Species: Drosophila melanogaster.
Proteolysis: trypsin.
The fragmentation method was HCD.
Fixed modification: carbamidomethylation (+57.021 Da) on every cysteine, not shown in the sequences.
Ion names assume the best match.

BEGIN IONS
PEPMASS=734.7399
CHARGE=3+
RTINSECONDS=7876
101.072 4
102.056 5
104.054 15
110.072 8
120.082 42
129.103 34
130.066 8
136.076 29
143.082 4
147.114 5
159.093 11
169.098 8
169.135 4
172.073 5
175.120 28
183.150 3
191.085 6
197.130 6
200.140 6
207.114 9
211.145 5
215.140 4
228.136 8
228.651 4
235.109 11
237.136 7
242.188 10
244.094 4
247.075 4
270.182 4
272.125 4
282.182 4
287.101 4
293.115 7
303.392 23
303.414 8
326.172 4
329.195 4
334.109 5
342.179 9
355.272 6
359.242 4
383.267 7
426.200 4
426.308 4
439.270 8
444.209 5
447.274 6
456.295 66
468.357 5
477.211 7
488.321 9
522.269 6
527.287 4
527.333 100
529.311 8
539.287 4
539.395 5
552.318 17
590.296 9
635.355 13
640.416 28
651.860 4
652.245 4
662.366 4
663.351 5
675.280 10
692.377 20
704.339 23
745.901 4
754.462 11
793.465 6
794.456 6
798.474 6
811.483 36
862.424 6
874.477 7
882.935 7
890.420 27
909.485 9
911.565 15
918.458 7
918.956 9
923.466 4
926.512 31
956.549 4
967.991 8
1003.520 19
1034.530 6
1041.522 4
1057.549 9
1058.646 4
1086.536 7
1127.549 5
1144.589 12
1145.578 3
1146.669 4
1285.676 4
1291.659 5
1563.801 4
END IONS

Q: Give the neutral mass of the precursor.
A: The neutral mass is 2201.198 Da, from (m/z − 1.00728) × 3.

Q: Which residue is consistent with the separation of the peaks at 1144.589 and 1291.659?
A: The gap comes to 147.070. The residue that fits is phenylalanine (F), residue mass 147.068.

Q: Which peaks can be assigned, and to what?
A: [(527.333, "y5"), (456.295, "y4"), (120.082, "F immonium"), (811.483, "y8"), (926.512, "y9"), (640.416, "y6"), (175.120, "y1"), (911.565, "b9"), (104.054, "M immonium"), (1144.589, "y11"), (754.462, "y7"), (235.109, "internal-FS"), (242.188, "b2"), (1057.549, "y10"), (909.485, "y9-NH3"), (207.114, "internal-FS-CO"), (228.136, "internal-NI"), (169.098, "internal-AP"), (439.270, "y4-NH3"), (794.456, "y8-NH3"), (355.272, "b3"), (447.274, "b9-H2O^2"), (200.140, "internal-NI-CO"), (334.109, "internal-SMD"), (1291.659, "y12"), (172.073, "internal-GN"), (539.395, "b5"), (1127.549, "y11-NH3"), (211.145, "internal-PL"), (468.357, "b4"), (426.308, "internal-KLIA"), (287.101, "internal-DGN"), (169.135, "b3-H2O^2"), (282.182, "internal-IAP"), (228.651, "y4^2"), (272.125, "internal-DGV"), (359.242, "y3"), (247.075, "internal-MD"), (183.150, "internal-PL-CO")]

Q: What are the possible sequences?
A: {"LKLIATDGVFSMDGNIAPLAR": "99%"}

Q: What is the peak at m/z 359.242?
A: The annotation at m/z 359.242 is y3, which stands for the last 3 residues (LAR), charge 1+.